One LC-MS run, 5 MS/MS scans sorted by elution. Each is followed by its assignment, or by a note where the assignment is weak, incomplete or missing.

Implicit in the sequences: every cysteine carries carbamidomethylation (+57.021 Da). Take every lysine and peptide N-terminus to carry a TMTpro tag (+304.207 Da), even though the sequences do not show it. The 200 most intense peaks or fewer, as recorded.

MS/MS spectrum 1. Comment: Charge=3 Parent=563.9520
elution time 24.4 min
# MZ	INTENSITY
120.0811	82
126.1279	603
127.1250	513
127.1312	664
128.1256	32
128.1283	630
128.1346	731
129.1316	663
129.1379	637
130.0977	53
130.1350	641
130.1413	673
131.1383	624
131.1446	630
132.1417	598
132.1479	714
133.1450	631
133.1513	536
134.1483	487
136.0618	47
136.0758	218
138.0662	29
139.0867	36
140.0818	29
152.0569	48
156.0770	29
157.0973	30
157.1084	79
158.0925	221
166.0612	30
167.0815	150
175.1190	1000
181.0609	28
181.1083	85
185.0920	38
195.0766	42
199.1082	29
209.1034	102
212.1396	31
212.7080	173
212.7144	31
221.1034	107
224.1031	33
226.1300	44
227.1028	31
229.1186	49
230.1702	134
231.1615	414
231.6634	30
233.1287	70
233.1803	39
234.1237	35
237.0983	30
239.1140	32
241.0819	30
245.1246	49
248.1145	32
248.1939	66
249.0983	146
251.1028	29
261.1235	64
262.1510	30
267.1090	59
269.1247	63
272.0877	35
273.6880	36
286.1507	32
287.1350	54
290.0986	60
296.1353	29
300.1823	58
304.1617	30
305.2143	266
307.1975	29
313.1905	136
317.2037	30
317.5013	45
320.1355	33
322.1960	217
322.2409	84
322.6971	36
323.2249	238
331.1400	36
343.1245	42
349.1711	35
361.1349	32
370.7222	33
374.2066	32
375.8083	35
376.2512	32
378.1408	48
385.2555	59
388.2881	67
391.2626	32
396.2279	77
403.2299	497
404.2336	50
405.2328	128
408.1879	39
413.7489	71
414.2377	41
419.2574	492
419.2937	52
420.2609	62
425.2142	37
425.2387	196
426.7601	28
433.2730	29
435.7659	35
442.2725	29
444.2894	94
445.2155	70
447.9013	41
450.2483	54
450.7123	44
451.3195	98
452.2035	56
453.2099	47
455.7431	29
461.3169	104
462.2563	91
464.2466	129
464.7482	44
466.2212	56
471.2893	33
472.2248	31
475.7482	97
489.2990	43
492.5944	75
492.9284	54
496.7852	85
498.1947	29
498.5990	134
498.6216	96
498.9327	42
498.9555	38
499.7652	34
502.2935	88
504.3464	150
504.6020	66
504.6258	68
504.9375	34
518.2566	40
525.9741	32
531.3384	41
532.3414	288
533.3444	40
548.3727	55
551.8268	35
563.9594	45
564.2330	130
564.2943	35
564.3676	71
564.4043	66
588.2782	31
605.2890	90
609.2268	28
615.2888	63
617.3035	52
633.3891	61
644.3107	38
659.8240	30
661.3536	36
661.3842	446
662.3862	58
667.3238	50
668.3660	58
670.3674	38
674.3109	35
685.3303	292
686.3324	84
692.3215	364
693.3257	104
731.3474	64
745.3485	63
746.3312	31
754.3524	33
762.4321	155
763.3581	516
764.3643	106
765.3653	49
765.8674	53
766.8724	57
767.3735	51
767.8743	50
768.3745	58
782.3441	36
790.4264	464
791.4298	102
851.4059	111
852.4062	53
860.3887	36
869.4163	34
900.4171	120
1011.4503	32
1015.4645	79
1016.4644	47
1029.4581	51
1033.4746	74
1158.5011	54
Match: NIEEHASSDVER
Probability: 99%
Labelled peaks:
y1: 175.1190
reporter ion: 128.1346
reporter ion: 132.1479
reporter ion: 130.1413
reporter ion: 127.1312
reporter ion: 129.1316
reporter ion: 130.1350
reporter ion: 129.1379
reporter ion: 133.1450
reporter ion: 131.1446
reporter ion: 128.1283
reporter ion: 131.1383
reporter ion: 126.1279
reporter ion: 132.1417
reporter ion: 133.1513
y7: 763.3581
reporter ion: 127.1250
y3: 403.2299
b1: 419.2574
reporter ion: 134.1483
b4: 790.4264
b3: 661.3842
y6: 692.3215
b10-NH3(2+): 685.3303
b2: 532.3414
tag ion: 305.2143
y1-NH3: 158.0925
a4: 762.4321
a2: 504.3464
internal EH-H2O: 249.0983
b5(2+): 464.2466
y8: 900.4171
y7 iso1: 764.3643
y6 iso1: 693.3257
internal HA: 209.1034
b4 iso1: 791.4298
y5: 605.2890
internal HA-CO: 181.1083
y1-H2O: 157.1084
y7-H2O: 745.3485
b1 iso1: 420.2609
a3: 633.3891
internal SSD: 290.0986
internal EH: 267.1090
b3 iso1: 662.3862
y2-NH3: 287.1350
y10: 1158.5011
y9: 1029.4581
y3 iso1: 404.2336
internal VE: 229.1186
y7 iso2: 765.3653
y8(2+): 450.7123
b5(2+) iso1: 464.7482
y4: 518.2566
b2 iso1: 533.3444
b9(2+): 644.3107
y6-H2O: 674.3109
internal SSD-H2O: 272.0877
b6(2+): 499.7652
internal ASSD: 361.1349
y2-H2O: 286.1507
a1: 391.2626
y9-H2O: 1011.4503
internal EH-CO: 239.1140
reporter ion: 128.1256
y7-NH3: 746.3312
y2: 304.1617
internal HAS: 296.1353

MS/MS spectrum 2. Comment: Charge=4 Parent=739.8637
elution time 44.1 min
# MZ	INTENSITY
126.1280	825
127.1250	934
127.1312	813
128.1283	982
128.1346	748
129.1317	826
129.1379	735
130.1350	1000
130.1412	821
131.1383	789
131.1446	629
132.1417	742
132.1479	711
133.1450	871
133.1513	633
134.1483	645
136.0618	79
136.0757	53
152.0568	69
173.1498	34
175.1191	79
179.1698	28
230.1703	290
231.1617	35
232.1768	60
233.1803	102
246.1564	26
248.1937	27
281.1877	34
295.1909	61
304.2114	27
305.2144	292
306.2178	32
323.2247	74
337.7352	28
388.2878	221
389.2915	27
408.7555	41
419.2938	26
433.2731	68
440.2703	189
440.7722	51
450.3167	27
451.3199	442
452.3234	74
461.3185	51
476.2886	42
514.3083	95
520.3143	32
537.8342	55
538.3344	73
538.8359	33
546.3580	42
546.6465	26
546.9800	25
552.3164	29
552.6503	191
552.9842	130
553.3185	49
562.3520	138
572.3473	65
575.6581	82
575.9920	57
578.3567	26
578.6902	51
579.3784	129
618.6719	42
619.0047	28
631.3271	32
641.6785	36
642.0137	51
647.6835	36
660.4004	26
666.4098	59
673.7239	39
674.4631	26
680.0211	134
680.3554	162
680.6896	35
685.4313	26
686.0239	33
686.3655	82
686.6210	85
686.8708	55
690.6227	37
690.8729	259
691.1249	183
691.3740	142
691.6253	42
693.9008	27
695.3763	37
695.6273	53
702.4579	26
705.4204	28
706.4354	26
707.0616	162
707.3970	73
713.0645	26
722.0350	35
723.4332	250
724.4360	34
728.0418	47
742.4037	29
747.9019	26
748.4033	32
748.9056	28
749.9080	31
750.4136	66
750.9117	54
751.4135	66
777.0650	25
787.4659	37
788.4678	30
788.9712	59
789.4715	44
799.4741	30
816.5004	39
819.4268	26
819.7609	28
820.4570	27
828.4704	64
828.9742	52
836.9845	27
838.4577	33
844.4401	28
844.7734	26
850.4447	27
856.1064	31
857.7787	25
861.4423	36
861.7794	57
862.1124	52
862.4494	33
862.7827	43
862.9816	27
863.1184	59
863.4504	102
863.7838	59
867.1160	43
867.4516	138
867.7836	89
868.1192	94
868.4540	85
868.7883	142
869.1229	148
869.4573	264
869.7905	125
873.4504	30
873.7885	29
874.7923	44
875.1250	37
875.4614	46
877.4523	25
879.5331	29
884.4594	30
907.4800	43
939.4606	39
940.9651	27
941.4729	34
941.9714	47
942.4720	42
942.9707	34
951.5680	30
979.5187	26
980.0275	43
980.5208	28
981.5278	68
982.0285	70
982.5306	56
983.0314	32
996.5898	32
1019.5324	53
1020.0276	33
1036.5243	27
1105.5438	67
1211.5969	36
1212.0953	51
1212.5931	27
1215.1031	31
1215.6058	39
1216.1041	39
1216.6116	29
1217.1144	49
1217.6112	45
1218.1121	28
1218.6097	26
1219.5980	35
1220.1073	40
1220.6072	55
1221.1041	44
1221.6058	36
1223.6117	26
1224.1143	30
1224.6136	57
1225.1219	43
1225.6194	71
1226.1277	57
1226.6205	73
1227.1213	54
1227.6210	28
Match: RQINYKEDS[Phospho]ES[Phospho]DGSQK
Probability: 99%
Labelled peaks:
reporter ion: 130.1350
reporter ion: 128.1283
reporter ion: 127.1250
reporter ion: 133.1450
reporter ion: 129.1317
reporter ion: 126.1280
reporter ion: 130.1412
reporter ion: 127.1312
reporter ion: 131.1383
reporter ion: 128.1346
reporter ion: 132.1417
reporter ion: 129.1379
reporter ion: 132.1479
reporter ion: 134.1483
reporter ion: 133.1513
reporter ion: 131.1446
y1: 451.3199
tag ion: 305.2144
y4: 723.4332
b8(3+): 552.6503
y2-NH3: 562.3520
b8(3+) iso1: 552.9842
y2: 579.3784
b7(3+): 514.3083
y1 iso1: 452.3234
b2-NH3: 572.3473
b8(2+): 828.4704
b2(2+): 295.1909
y3: 666.4098
imm Y: 136.0757
b8(2+) iso1: 828.9742
b1: 461.3185
b8(3+) iso2: 553.3185
y6-H3PO4: 907.4800
b4(2+): 408.7555
b4: 816.5004
b1(2+): 231.1617
y4 iso1: 724.4360
y5: 838.4577
tag ion iso1: 306.2178
b4-NH3: 799.4741
y4-H2O: 705.4204
y7-H3PO4: 1036.5243
b9-H3PO4(2+): 862.9816
a3: 674.4631
b6(2+): 706.4354
b3: 702.4579
b3-NH3: 685.4313

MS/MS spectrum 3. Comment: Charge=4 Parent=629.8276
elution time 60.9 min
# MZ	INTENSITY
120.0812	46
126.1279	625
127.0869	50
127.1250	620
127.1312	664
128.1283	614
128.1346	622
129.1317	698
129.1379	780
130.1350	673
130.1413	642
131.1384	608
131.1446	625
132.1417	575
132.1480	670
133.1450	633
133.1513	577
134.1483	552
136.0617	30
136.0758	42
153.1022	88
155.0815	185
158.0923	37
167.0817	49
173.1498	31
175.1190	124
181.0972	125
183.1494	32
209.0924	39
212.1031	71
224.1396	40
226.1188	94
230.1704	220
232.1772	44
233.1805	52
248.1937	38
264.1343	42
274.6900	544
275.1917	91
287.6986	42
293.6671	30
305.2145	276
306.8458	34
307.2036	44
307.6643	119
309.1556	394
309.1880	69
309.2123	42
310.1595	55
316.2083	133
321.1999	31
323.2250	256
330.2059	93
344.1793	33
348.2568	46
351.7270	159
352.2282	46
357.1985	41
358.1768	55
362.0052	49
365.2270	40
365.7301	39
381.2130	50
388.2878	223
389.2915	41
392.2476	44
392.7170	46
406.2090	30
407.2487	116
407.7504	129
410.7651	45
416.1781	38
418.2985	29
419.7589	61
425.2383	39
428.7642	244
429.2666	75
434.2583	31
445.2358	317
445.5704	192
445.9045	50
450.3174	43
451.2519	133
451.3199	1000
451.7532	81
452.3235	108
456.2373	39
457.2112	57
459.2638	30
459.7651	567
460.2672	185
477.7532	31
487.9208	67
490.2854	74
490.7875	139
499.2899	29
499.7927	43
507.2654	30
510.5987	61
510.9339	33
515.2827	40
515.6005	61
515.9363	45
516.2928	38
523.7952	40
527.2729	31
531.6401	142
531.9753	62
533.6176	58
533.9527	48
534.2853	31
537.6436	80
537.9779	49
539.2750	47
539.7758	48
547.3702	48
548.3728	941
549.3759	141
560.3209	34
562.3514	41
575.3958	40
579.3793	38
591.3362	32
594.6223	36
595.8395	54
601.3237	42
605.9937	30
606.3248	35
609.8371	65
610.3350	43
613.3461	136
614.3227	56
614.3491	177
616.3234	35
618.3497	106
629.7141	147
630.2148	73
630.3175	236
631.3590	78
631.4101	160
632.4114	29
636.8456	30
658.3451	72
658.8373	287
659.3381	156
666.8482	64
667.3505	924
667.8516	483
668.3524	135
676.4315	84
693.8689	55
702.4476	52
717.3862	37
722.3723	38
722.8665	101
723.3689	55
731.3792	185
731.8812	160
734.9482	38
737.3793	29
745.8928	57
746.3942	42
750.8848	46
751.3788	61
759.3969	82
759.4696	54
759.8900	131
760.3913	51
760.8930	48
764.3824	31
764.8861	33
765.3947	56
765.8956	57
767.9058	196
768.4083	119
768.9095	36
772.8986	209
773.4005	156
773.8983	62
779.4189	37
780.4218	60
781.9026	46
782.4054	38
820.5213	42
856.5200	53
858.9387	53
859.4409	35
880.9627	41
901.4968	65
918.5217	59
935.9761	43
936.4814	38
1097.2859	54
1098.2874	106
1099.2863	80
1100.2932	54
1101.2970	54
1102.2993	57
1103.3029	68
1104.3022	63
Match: RRWDQTADQTPGAT[Phospho]PK
Probability: 99%
Labelled peaks:
y1: 451.3199
y2: 548.3728
b8(2+): 667.3505
reporter ion: 129.1379
reporter ion: 129.1317
reporter ion: 130.1350
reporter ion: 132.1480
reporter ion: 127.1312
reporter ion: 130.1413
reporter ion: 133.1450
reporter ion: 126.1279
reporter ion: 131.1446
reporter ion: 128.1346
reporter ion: 127.1250
reporter ion: 128.1283
reporter ion: 131.1384
reporter ion: 133.1513
reporter ion: 132.1417
b4(2+): 459.7651
reporter ion: 134.1483
y2(2+): 274.6900
b8(2+) iso1: 667.8516
b8(3+): 445.2358
b8-NH3(2+): 658.8373
tag ion: 305.2145
y6-H3PO4(2+): 428.7642
b10-H2O(2+): 772.8986
b8(3+) iso1: 445.5704
b9(2+): 731.3792
internal PG: 155.0815
b4(2+) iso1: 460.2672
b9(2+) iso1: 731.8812
y4-H3PO4(2+): 351.7270
b8-NH3(2+) iso1: 659.3381
b10-H2O(2+) iso1: 773.4005
y2 iso1: 549.3759
b8(2+) iso2: 668.3524
b4-NH3(2+): 451.2519
y3-H3PO4(2+): 316.2083
y1 iso1: 452.3235
b9-NH3(2+): 722.8665
internal PGA: 226.1188
y2(2+) iso1: 275.1917
b4-NH3(2+) iso1: 451.7532
y6-H3PO4(2+) iso1: 429.2666
b8-H2O(2+): 658.3451
b9(3+): 487.9208
b7(2+): 609.8371
b4-NH3: 901.4968
b10-H2O(2+) iso2: 773.8983
b4: 918.5217
b9-NH3(2+) iso1: 723.3689
y5-H3PO4: 759.4696
b12(2+): 858.9387
y6-H3PO4: 856.5200
y4-H3PO4: 702.4476
b8(3+) iso2: 445.9045
internal PG-CO: 127.0869
b10(2+): 781.9026
y4-H3PO4(2+) iso1: 352.2282
b14-H3PO4(2+): 935.9761
b7(2+) iso1: 610.3350
b2(2+): 309.2123
b7-NH3(2+): 601.3237
b5-NH3(2+): 515.2827
b5(2+): 523.7952
b9-H2O(2+): 722.3723
b14-H3PO4(2+) iso1: 936.4814
b10(2+) iso1: 782.4054
internal DQTA: 416.1781
b12(2+) iso1: 859.4409
b4(3+): 306.8458
y6(2+): 477.7532

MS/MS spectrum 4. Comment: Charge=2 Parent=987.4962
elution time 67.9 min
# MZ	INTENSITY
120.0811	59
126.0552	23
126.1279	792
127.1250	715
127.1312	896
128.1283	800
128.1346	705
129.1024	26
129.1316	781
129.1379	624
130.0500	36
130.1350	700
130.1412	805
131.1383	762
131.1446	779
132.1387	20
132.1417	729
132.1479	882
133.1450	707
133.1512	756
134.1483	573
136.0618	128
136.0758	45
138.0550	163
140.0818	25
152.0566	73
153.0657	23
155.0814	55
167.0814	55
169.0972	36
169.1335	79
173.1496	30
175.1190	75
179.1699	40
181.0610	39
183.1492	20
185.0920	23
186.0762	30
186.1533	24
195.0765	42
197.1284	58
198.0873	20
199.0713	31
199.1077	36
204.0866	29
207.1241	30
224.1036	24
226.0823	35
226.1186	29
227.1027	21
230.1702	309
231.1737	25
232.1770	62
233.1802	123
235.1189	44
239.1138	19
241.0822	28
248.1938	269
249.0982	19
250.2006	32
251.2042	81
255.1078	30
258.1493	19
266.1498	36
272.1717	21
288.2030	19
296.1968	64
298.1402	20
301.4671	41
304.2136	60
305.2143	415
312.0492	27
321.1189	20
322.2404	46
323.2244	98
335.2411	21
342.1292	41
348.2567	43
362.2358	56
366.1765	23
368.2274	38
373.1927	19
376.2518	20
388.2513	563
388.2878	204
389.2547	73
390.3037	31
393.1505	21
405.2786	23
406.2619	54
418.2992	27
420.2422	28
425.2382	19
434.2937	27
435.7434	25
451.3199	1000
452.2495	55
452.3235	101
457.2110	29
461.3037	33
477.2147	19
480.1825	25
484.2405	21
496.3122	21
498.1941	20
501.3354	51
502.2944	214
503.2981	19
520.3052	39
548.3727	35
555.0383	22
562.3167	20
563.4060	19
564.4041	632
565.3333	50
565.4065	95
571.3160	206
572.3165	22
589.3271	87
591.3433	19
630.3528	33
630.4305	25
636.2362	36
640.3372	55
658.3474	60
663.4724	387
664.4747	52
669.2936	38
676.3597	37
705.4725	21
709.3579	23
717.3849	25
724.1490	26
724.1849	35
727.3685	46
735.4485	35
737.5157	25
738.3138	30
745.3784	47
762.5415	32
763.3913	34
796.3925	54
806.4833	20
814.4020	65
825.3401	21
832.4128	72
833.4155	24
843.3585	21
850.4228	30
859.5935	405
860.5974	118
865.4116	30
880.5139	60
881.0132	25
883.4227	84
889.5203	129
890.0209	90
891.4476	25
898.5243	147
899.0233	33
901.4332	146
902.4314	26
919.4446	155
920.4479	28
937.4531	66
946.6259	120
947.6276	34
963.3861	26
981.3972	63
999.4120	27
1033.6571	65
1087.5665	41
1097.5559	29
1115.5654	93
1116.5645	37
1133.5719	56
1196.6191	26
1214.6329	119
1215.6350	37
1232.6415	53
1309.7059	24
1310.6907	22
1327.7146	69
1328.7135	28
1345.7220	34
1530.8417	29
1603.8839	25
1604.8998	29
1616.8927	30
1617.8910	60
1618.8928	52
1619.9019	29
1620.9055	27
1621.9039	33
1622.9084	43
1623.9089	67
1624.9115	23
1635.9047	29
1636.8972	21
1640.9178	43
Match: TNS[Phospho]SS[Phospho]SSPVVLK
Probability: 40%
Also possible: TNS[Phospho]SSS[Phospho]SPVVLK, probability 20%; TNS[Phospho]SSSS[Phospho]PVVLK, probability 15%; TNSS[Phospho]S[Phospho]SSPVVLK, probability 5%; anything else, probability 20%
Positional isomers that this scan does not fully resolve.
Labelled peaks (top candidate):
y1: 451.3199
reporter ion: 127.1312
reporter ion: 132.1479
reporter ion: 130.1412
reporter ion: 128.1283
reporter ion: 126.1279
reporter ion: 129.1316
reporter ion: 131.1446
reporter ion: 131.1383
reporter ion: 133.1512
reporter ion: 132.1417
reporter ion: 127.1250
reporter ion: 133.1450
reporter ion: 128.1346
reporter ion: 130.1350
y2: 564.4041
reporter ion: 129.1379
reporter ion: 134.1483
tag ion: 305.2143
y5: 859.5935
y3: 663.4724
b2-H2O: 502.2944
y6: 946.6259
y5 iso1: 860.5974
y1 iso1: 452.3235
y2 iso1: 565.4065
b3-H3PO4: 589.3271
y7: 1033.6571
internal PVV: 296.1968
b1: 406.2619
y3 iso1: 664.4747
b2: 520.3052
b3-H2O: 669.2936
b4-H3PO4: 676.3597
y6 iso1: 947.6276
y4: 762.5415
y1-NH3: 434.2937
b5-H3PO4: 843.3585
reporter ion: 132.1387
b2-H2O iso1: 503.2981

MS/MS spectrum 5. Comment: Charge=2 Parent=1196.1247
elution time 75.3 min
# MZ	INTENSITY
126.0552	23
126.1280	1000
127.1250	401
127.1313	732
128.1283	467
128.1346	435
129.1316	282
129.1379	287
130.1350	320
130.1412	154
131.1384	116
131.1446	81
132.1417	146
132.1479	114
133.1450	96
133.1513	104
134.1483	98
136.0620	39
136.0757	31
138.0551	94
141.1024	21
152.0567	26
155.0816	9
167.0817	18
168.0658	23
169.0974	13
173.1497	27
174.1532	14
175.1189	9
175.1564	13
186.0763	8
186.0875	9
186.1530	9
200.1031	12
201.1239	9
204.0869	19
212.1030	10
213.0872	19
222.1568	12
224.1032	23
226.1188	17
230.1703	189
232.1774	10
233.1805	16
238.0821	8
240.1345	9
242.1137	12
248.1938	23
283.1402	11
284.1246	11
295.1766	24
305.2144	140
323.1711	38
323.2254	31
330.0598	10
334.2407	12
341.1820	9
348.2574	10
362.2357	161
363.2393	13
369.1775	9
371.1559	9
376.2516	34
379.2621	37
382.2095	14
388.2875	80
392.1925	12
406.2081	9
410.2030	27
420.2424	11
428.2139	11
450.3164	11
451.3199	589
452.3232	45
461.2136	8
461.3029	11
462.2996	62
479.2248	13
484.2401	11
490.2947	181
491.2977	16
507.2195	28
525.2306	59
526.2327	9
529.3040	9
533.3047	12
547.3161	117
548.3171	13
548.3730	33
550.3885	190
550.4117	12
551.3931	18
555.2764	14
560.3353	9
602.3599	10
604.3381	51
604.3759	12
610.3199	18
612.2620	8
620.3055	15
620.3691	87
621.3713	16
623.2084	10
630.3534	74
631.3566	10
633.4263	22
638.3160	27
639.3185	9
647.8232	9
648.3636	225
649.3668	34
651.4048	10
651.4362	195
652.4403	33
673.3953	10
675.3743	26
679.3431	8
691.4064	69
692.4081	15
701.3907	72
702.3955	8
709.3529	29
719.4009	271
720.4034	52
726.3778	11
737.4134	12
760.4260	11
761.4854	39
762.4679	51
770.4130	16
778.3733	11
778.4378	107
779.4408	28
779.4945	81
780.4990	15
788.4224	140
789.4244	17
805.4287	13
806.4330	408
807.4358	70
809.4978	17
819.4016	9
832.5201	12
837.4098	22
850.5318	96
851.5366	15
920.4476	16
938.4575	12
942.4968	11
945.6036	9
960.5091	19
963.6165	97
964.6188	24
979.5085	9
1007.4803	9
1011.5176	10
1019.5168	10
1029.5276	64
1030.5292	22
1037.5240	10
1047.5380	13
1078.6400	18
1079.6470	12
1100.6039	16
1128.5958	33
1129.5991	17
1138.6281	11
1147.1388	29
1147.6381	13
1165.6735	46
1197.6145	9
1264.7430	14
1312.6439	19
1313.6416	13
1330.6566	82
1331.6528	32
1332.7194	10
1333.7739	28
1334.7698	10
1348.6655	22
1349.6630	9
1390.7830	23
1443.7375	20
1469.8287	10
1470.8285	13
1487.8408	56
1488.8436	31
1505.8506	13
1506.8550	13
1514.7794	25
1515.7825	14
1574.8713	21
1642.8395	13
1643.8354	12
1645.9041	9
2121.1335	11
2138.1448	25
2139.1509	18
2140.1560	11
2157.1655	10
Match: GQGTASPGS[Phospho]VSDLAQTVK
Probability: 98%
Labelled peaks:
reporter ion: 126.1280
reporter ion: 127.1313
y1: 451.3199
reporter ion: 128.1283
reporter ion: 128.1346
b6: 806.4330
reporter ion: 127.1250
reporter ion: 130.1350
reporter ion: 129.1379
reporter ion: 129.1316
b5: 719.4009
b4: 648.3636
y3: 651.4362
y2: 550.3885
b2: 490.2947
b1: 362.2357
reporter ion: 130.1412
reporter ion: 132.1417
b6-H2O: 788.4224
tag ion: 305.2144
b3: 547.3161
reporter ion: 131.1384
reporter ion: 132.1479
a6: 778.4378
reporter ion: 133.1513
reporter ion: 134.1483
y6: 963.6165
y5: 850.5318
reporter ion: 133.1450
a4: 620.3691
b12-H3PO4: 1330.6566
reporter ion: 131.1446
y4: 779.4945
b4-H2O: 630.3534
b5-H2O: 701.3907
b6 iso1: 807.4358
a5: 691.4064
b9-H3PO4: 1029.5276
a2: 462.2996
y12-H3PO4: 1487.8408
b5 iso1: 720.4034
y4-NH3: 762.4679
y8: 1165.6735
y1 iso1: 452.3232
y4-H2O: 761.4854
b4 iso1: 649.3668
b10-H3PO4: 1128.5958
y3 iso1: 652.4403
b12-H3PO4 iso1: 1331.6528
y12-H3PO4 iso1: 1488.8436
p-H3PO4(2+): 1147.1388
y10-H3PO4: 1333.7739
a6 iso1: 779.4408
b14-H3PO4: 1514.7794
y6 iso1: 964.6188
y11-H3PO4: 1390.7830
internal SPG-H2O: 224.1032
b9-H3PO4 iso1: 1030.5292
y3-H2O: 633.4263
y13-H3PO4: 1574.8713
b13-H3PO4: 1443.7375
b8: 960.5091
y7: 1078.6400
y2 iso1: 551.3931
b6-H2O iso1: 789.4244
b10-H3PO4 iso1: 1129.5991
a4 iso1: 621.3713
b2 iso1: 491.2977
a5 iso1: 692.4081
y5 iso1: 851.5366
y4 iso1: 780.4990
y9: 1264.7430
b14-H3PO4 iso1: 1515.7825
b3 iso1: 548.3171
b15-H3PO4: 1642.8395
p-H3PO4(2+) iso1: 1147.6381
b1 iso1: 363.2393
a1: 334.2407
internal AQ: 200.1031
y7 iso1: 1079.6470
internal SPG: 242.1137
b15-H3PO4 iso1: 1643.8354
y5-H2O: 832.5201
internal DLAQ: 428.2139
b8-H2O: 942.4968
b4-H2O iso1: 631.3566
y10-H3PO4 iso1: 1334.7698
internal PGS[Phospho]VSD: 623.2084
y14-H3PO4: 1645.9041
internal PG: 155.0816
internal QG: 186.0875
y6-H2O: 945.6036
b3-H2O: 529.3040
internal TV: 201.1239
b5-H2O iso1: 702.3955

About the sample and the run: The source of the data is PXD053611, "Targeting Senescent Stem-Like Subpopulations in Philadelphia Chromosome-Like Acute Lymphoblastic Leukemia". The origin of the sample is Mus musculus. Cells were lysed, digested, desalted and labelled with TMT16, then pooled. The pool was separated by high-pH HPLC into 40 fractions concatenated to 20. Phosphopeptides were enriched with TiO2 and analysed on a Q Exactive HF. The digesting enzyme was trypsin. Setup: Q Exactive HF, HCD.